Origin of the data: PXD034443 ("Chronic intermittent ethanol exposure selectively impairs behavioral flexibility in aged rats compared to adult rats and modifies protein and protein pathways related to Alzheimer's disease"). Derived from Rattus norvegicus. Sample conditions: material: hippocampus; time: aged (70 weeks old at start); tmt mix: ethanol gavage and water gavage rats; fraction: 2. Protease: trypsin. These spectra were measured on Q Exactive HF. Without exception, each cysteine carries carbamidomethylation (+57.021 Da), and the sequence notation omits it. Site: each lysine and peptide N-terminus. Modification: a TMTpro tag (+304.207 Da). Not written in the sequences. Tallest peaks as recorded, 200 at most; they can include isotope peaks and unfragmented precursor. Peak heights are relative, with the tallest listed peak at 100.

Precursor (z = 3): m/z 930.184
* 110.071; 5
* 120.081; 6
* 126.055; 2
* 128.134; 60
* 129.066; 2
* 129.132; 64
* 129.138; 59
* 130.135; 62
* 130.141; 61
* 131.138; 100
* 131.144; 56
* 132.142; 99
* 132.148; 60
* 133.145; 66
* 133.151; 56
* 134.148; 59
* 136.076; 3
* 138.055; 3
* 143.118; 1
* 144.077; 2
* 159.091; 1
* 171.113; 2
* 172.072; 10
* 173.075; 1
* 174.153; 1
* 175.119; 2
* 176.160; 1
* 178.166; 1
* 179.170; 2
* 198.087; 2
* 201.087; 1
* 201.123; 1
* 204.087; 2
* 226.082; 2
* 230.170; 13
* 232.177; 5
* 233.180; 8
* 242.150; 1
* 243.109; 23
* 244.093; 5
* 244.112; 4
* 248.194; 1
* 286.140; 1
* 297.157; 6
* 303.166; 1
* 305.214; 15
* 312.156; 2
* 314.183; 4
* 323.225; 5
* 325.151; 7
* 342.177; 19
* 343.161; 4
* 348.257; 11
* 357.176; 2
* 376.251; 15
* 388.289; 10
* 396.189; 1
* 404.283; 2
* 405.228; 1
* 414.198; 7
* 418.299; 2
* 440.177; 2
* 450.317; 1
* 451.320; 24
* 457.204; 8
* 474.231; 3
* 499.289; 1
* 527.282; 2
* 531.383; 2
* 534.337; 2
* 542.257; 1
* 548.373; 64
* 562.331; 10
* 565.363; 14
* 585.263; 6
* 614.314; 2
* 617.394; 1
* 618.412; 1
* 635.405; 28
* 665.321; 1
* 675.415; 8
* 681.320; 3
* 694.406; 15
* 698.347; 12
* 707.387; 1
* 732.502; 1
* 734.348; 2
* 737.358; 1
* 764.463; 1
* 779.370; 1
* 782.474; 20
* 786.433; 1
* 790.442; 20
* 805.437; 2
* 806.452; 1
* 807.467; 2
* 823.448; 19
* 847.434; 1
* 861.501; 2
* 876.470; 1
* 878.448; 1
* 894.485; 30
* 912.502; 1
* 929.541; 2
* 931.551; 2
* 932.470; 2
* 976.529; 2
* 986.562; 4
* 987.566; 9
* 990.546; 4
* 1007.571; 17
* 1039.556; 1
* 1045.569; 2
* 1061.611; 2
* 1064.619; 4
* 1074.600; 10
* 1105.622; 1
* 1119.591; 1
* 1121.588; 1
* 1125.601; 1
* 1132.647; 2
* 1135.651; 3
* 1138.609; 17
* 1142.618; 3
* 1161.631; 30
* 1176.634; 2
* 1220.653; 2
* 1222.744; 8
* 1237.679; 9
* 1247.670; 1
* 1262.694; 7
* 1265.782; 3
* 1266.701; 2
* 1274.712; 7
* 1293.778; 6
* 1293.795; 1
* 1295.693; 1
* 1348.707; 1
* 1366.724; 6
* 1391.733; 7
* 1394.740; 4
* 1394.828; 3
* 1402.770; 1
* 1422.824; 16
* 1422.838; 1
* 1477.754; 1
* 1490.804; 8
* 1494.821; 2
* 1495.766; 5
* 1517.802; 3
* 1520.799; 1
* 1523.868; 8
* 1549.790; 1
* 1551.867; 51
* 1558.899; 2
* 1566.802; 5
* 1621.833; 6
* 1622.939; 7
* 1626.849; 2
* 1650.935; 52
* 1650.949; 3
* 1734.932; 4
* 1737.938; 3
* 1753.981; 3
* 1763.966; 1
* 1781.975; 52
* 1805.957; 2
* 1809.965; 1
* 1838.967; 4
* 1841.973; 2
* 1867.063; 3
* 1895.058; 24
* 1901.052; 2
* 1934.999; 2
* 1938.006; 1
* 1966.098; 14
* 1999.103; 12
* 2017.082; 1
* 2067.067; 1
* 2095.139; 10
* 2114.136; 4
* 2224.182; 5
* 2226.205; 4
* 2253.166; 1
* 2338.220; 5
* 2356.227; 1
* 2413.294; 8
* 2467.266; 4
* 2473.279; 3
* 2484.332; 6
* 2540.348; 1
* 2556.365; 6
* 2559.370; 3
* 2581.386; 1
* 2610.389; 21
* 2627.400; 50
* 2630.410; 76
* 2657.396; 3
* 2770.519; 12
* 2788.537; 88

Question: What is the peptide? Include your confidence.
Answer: {"AWIDKAEEVMLAEENK": "99%"}

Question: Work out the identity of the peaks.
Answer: 131.138 reporter ion, 132.142 reporter ion, 2788.537 p, 133.145 reporter ion, 129.132 reporter ion, 130.135 reporter ion, 130.141 reporter ion, 132.148 reporter ion, 128.134 reporter ion, 129.138 reporter ion, 134.148 reporter ion, 133.151 reporter ion, 131.144 reporter ion, 1781.975 b10, 1650.935 b9, 1551.867 b8, 894.485 y5, 451.320 y1, 1895.058 b11, 790.442 b4, 823.448 y4, 1138.609 y7, 1007.571 y6, 1422.824 b7, 694.406 y3, 305.214 tag ion, 376.251 b1, 1966.098 b12, 565.363 y2, 1999.103 y12, 348.257 a1, 562.331 b2, 2095.139 b13, 1237.679 y8, 1222.744 b5, 1523.868 a8, 2413.294 y15, 675.415 b3, 1622.939 a9, 1293.778 b6, 1366.724 y9, 244.093 internal EN, 2338.220 b15, 1495.766 y10, 2224.182 b14, 1566.802 y11, 2114.136 y13, 990.546 y6-NH3, 1753.981 a10, 1265.782 a6, 1394.828 a7, 1867.063 a11, 226.082 internal EN-H2O, 805.437 y4-H2O, 1220.653 y8-NH3, 534.337 a2, 1477.754 y10-H2O, 201.087 internal AE, 159.091 imm(W), 876.470 y5-H2O, 1763.966 b10-H2O, 1348.707 y9-H2O, 1121.588 y7-NH3, 1039.556 b13-NH3++

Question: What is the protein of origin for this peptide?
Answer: Voltage-dependent R-type calcium channel subunit alpha-1E (Cacna1e, Q07652), residues 336 to 351.

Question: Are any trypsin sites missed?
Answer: 1 missed, following K5.